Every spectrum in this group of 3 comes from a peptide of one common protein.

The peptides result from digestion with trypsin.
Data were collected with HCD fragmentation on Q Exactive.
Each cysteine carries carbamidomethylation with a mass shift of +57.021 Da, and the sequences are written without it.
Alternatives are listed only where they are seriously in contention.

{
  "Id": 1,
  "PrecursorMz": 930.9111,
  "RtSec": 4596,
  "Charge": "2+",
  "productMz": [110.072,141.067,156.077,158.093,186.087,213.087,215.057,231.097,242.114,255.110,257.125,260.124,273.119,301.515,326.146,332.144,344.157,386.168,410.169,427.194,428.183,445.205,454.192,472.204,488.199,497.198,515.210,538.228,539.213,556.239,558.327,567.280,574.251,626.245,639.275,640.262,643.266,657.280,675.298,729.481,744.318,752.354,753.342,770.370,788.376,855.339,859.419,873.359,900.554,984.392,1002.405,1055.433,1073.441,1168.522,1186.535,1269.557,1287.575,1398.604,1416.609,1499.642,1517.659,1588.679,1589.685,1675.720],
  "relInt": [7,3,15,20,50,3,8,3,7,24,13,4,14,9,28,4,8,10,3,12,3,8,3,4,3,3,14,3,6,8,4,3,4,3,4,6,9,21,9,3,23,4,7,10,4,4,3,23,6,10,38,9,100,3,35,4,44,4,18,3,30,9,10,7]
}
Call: NASATETIAEETQEETH (99%)
Fragment annotation:
imm H 110.072
y1 156.077
a2 158.093
b2 186.087
int(TE-H2O) 213.087
int(TE) 231.097
int(SAT-H2O) 242.114
b3-H2O 255.110
y2 257.125
int(SAT) 260.124
b3 273.119
b4-H2O 326.146
int(TET) 332.144
b4 344.157
y3 386.168
b5-H2O 427.194
b5-NH3 428.183
b5 445.205
int(EETQ) 488.199
y4-H2O 497.198
y4 515.210
b6-H2O 556.239
b6 574.251
y5-NH3 626.245
y5 643.266
b7-H2O 657.280
b7 675.298
y6 744.318
b8-H2O 770.370
b8 788.376
y7-H2O 855.339
b9 859.419
y7 873.359
y8-H2O 984.392
y8 1002.405
y9-H2O 1055.433
y9 1073.441
y10-H2O 1168.522
y10 1186.535
y11-H2O 1269.557
y11 1287.575
y12-H2O 1398.604
y12 1416.609
y13-H2O 1499.642
y13 1517.659
y14 1588.679
y14 iso1 1589.685
y15 1675.720

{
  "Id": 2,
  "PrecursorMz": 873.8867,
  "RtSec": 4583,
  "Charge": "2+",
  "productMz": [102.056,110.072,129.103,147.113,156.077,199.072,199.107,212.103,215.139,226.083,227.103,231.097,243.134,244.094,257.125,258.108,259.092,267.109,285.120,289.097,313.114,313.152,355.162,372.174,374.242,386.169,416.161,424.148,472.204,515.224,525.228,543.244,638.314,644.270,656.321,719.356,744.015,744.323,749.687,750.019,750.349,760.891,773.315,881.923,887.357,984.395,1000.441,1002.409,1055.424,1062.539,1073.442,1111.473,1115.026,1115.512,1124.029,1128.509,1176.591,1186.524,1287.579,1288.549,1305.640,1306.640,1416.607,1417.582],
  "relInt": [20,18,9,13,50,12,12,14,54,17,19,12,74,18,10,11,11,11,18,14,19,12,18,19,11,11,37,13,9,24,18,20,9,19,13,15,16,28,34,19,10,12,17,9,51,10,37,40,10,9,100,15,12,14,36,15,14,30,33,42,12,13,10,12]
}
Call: ASATETIAEETQEETH (99%)
Fragment annotation:
imm E 102.056
imm H 110.072
y1 156.077
b3-H2O 212.103
y2 257.125
b4-H2O 313.152
y3 386.169
b6-H2O 543.244
b7-H2O 656.321
y6 744.323
y8-H2O 984.395
y8 1002.409
y9-H2O 1055.424
y9 1073.442
y10 1186.524
y11 1287.579
y12 1416.607

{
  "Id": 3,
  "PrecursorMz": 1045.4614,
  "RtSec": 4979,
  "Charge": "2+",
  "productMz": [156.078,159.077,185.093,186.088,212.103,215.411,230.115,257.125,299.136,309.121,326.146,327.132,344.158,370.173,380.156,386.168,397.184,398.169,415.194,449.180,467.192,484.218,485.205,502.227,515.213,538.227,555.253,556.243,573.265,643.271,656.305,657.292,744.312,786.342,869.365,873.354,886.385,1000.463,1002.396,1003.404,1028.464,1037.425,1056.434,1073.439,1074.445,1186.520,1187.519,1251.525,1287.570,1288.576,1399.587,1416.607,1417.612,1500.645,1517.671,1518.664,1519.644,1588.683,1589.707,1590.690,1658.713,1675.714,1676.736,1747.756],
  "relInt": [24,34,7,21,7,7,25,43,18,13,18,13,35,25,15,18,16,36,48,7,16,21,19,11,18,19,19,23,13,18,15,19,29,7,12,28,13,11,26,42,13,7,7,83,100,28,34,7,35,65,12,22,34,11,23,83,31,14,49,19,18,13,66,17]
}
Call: SAANASATETIAEETQEETH (99%)
Fragment annotation:
y1 156.078
b2 159.077
int(AN) 186.088
b3-H2O 212.103
b3 230.115
y2 257.125
b4-H2O 326.146
b4-NH3 327.132
b4 344.158
y3 386.168
b5-H2O 397.184
b5-NH3 398.169
b5 415.194
b6-H2O 484.218
b6-NH3 485.205
b6 502.227
y4 515.213
b7-H2O 555.253
b7-NH3 556.243
b7 573.265
y5 643.271
b8-H2O 656.305
b8-NH3 657.292
y6 744.312
b9-NH3 786.342
y7 873.354
b10-H2O 886.385
b11-NH3 1000.463
y8 1002.396
y9 1073.439
y9 iso1 1074.445
y10 1186.520
y10 iso1 1187.519
y11 1287.570
y12-NH3 1399.587
y12 1416.607
y12 iso1 1417.612
y13-NH3 1500.645
y13 1517.671
y14 1588.683
y15-NH3 1658.713
y15 1675.714

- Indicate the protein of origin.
  Tumor protein D52 (TPD52, A0A8V0XME1, Gallus gallus).

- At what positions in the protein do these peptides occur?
  SAANASATETIAEETQEETH (213-232), NASATETIAEETQEETH (216-232), ASATETIAEETQEETH (217-232).

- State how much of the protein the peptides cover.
  9% of the sequence (20 out of 232 residues).